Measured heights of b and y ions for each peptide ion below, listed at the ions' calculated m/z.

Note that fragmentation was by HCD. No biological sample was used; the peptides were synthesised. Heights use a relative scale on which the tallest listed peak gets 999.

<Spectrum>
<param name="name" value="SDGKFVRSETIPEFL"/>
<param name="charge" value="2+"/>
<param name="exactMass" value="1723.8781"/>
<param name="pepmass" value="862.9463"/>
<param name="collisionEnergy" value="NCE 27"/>
<data>
<p mz="132.102" rel="20" assignment="y1"/>
<p mz="279.170" rel="260" assignment="y2"/>
<p mz="388.183" rel="10" assignment="b4"/>
<p mz="408.213" rel="20" assignment="y3"/>
<p mz="505.266" rel="999" assignment="y4"/>
<p mz="535.251" rel="20" assignment="b5"/>
<p mz="554.275" rel="40" assignment="b10++"/>
<p mz="610.817" rel="120" assignment="b11++"/>
<p mz="618.350" rel="20" assignment="y5"/>
<p mz="634.320" rel="20" assignment="b6"/>
<p mz="659.344" rel="70" assignment="b12++"/>
<p mz="723.865" rel="240" assignment="b13++"/>
<p mz="761.917" rel="40" assignment="y13++"/>
<p mz="790.421" rel="20" assignment="b7"/>
<p mz="797.399" rel="160" assignment="b14++"/>
<p mz="1006.495" rel="30" assignment="b9"/>
<p mz="1091.573" rel="20" assignment="y9"/>
<p mz="1107.543" rel="60" assignment="b10"/>
<p mz="1190.642" rel="30" assignment="y10"/>
<p mz="1220.627" rel="919" assignment="b11"/>
<p mz="1337.710" rel="50" assignment="y11"/>
<p mz="1446.722" rel="100" assignment="b13"/>
</data>
</Spectrum>

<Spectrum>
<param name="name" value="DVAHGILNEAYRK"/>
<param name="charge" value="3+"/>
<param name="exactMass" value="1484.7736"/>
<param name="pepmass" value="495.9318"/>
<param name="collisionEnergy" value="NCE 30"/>
<data>
<p mz="147.113" rel="120" assignment="y1"/>
<p mz="215.103" rel="470" assignment="b2"/>
<p mz="233.642" rel="20" assignment="y3++"/>
<p mz="269.161" rel="220" assignment="y4++"/>
<p mz="286.140" rel="50" assignment="b3"/>
<p mz="297.156" rel="20" assignment="b6++"/>
<p mz="303.214" rel="70" assignment="y2"/>
<p mz="333.682" rel="80" assignment="y5++"/>
<p mz="353.698" rel="60" assignment="b7++"/>
<p mz="390.704" rel="190" assignment="y6++"/>
<p mz="410.719" rel="50" assignment="b8++"/>
<p mz="423.199" rel="140" assignment="b4"/>
<p mz="447.246" rel="160" assignment="y7++"/>
<p mz="466.277" rel="619" assignment="y3"/>
<p mz="475.241" rel="60" assignment="b9++"/>
<p mz="480.220" rel="360" assignment="b5"/>
<p mz="503.788" rel="20" assignment="y8++"/>
<p mz="532.298" rel="410" assignment="y9++"/>
<p mz="537.314" rel="839" assignment="y4"/>
<p mz="593.304" rel="999" assignment="b6"/>
<p mz="600.828" rel="669" assignment="y10++"/>
<p mz="636.346" rel="699" assignment="y11++"/>
<p mz="666.357" rel="480" assignment="y5"/>
<p mz="670.341" rel="60" assignment="b12++"/>
<p mz="706.388" rel="410" assignment="b7"/>
<p mz="780.400" rel="410" assignment="y6"/>
<p mz="820.431" rel="250" assignment="b8"/>
<p mz="893.484" rel="140" assignment="y7"/>
<p mz="949.474" rel="100" assignment="b9"/>
<p mz="1006.568" rel="30" assignment="y8"/>
<p mz="1063.589" rel="160" assignment="y9"/>
</data>
</Spectrum>

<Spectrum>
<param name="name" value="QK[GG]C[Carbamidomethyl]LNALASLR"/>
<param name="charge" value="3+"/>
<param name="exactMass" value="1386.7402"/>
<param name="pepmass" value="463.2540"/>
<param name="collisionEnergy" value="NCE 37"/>
<data>
<p mz="175.119" rel="220" assignment="y1"/>
<p mz="288.203" rel="40" assignment="y2"/>
<p mz="371.204" rel="30" assignment="b2"/>
<p mz="375.235" rel="250" assignment="y3"/>
<p mz="446.272" rel="999" assignment="y4"/>
<p mz="531.234" rel="30" assignment="b3"/>
<p mz="559.356" rel="310" assignment="y5"/>
<p mz="630.393" rel="170" assignment="y6"/>
<p mz="644.318" rel="20" assignment="b4"/>
<p mz="744.436" rel="40" assignment="y7"/>
<p mz="829.398" rel="20" assignment="b6"/>
</data>
</Spectrum>

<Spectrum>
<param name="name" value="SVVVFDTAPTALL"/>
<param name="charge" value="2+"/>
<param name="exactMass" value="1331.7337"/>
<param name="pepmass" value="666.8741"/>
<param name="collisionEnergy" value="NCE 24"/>
<data>
<p mz="132.102" rel="443" assignment="y1"/>
<p mz="187.108" rel="522" assignment="b2"/>
<p mz="245.186" rel="681" assignment="y2"/>
<p mz="286.176" rel="999" assignment="b3"/>
<p mz="316.223" rel="57" assignment="y3"/>
<p mz="385.245" rel="601" assignment="b4"/>
<p mz="514.324" rel="897" assignment="y5"/>
<p mz="532.313" rel="216" assignment="b5"/>
<p mz="585.361" rel="261" assignment="y6"/>
<p mz="647.340" rel="68" assignment="b6"/>
<p mz="748.388" rel="125" assignment="b7"/>
<p mz="801.435" rel="363" assignment="y8"/>
<p mz="819.425" rel="352" assignment="b8"/>
<p mz="916.477" rel="136" assignment="b9"/>
<p mz="948.504" rel="193" assignment="y9"/>
<p mz="1017.525" rel="91" assignment="b10"/>
<p mz="1047.572" rel="79" assignment="y10"/>
<p mz="1088.562" rel="613" assignment="b11"/>
<p mz="1201.646" rel="125" assignment="b12"/>
</data>
</Spectrum>

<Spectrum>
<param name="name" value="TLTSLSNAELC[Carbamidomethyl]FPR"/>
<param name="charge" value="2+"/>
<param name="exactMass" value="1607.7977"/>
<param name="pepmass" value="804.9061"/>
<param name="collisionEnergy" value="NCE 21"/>
<data>
<p mz="175.119" rel="20" assignment="y1"/>
<p mz="215.139" rel="190" assignment="b2"/>
<p mz="272.172" rel="390" assignment="y2"/>
<p mz="316.187" rel="120" assignment="b3"/>
<p mz="403.219" rel="60" assignment="b4"/>
<p mz="419.240" rel="360" assignment="y3"/>
<p mz="516.303" rel="180" assignment="b5"/>
<p mz="579.271" rel="400" assignment="y4"/>
<p mz="603.335" rel="80" assignment="b6"/>
<p mz="603.800" rel="30" assignment="y10++"/>
<p mz="647.316" rel="120" assignment="y11++"/>
<p mz="692.355" rel="320" assignment="y5"/>
<p mz="697.840" rel="659" assignment="y12++"/>
<p mz="717.378" rel="30" assignment="b7"/>
<p mz="754.382" rel="20" assignment="y13++"/>
<p mz="788.415" rel="150" assignment="b8"/>
<p mz="821.397" rel="450" assignment="y6"/>
<p mz="892.435" rel="350" assignment="y7"/>
<p mz="917.457" rel="100" assignment="b9"/>
<p mz="1006.477" rel="430" assignment="y8"/>
<p mz="1030.542" rel="90" assignment="b10"/>
<p mz="1093.510" rel="999" assignment="y9"/>
<p mz="1190.572" rel="110" assignment="b11"/>
<p mz="1206.594" rel="130" assignment="y10"/>
<p mz="1293.626" rel="220" assignment="y11"/>
<p mz="1337.641" rel="30" assignment="b12"/>
<p mz="1394.673" rel="160" assignment="y12"/>
</data>
</Spectrum>

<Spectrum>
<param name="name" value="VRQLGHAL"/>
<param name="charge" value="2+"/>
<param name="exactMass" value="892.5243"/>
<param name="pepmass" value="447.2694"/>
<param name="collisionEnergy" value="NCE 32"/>
<data>
<p mz="132.102" rel="80" assignment="y1"/>
<p mz="203.139" rel="130" assignment="y2"/>
<p mz="256.177" rel="30" assignment="b2"/>
<p mz="340.198" rel="50" assignment="y3"/>
<p mz="346.204" rel="999" assignment="b6++"/>
<p mz="381.722" rel="240" assignment="b7++"/>
<p mz="384.235" rel="30" assignment="b3"/>
<p mz="397.219" rel="30" assignment="y4"/>
<p mz="497.319" rel="90" assignment="b4"/>
<p mz="554.341" rel="739" assignment="b5"/>
<p mz="638.362" rel="10" assignment="y6"/>
<p mz="691.400" rel="230" assignment="b6"/>
<p mz="762.437" rel="20" assignment="b7"/>
<p mz="794.463" rel="10" assignment="y7"/>
</data>
</Spectrum>

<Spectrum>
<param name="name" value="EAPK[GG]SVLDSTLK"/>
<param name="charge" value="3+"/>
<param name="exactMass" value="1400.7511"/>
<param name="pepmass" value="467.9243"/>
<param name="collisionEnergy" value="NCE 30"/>
<data>
<p mz="147.113" rel="120" assignment="y1"/>
<p mz="201.087" rel="100" assignment="b2"/>
<p mz="260.197" rel="130" assignment="y2"/>
<p mz="298.140" rel="10" assignment="b3"/>
<p mz="338.697" rel="80" assignment="y6++"/>
<p mz="361.245" rel="70" assignment="y3"/>
<p mz="448.277" rel="340" assignment="y4"/>
<p mz="540.278" rel="20" assignment="b4"/>
<p mz="552.817" rel="40" assignment="y9++"/>
<p mz="563.304" rel="849" assignment="y5"/>
<p mz="601.343" rel="559" assignment="y10++"/>
<p mz="627.310" rel="20" assignment="b5"/>
<p mz="636.862" rel="10" assignment="y11++"/>
<p mz="676.388" rel="999" assignment="y6"/>
<p mz="726.378" rel="30" assignment="b6"/>
<p mz="775.456" rel="80" assignment="y7"/>
<p mz="862.488" rel="100" assignment="y8"/>
</data>
</Spectrum>

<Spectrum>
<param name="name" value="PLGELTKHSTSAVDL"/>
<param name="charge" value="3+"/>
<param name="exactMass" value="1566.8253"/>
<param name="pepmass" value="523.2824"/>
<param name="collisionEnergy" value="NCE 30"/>
<data>
<p mz="132.102" rel="999" assignment="y1"/>
<p mz="211.144" rel="190" assignment="b2"/>
<p mz="247.129" rel="679" assignment="y2"/>
<p mz="268.166" rel="80" assignment="b3"/>
<p mz="397.208" rel="140" assignment="b4"/>
<p mz="510.292" rel="40" assignment="b5"/>
<p mz="532.790" rel="30" assignment="b10++"/>
<p mz="576.306" rel="90" assignment="b11++"/>
<p mz="611.340" rel="50" assignment="b6"/>
<p mz="611.825" rel="549" assignment="b12++"/>
<p mz="661.359" rel="190" assignment="b13++"/>
<p mz="718.873" rel="410" assignment="b14++"/>
<p mz="1222.643" rel="20" assignment="b12"/>
</data>
</Spectrum>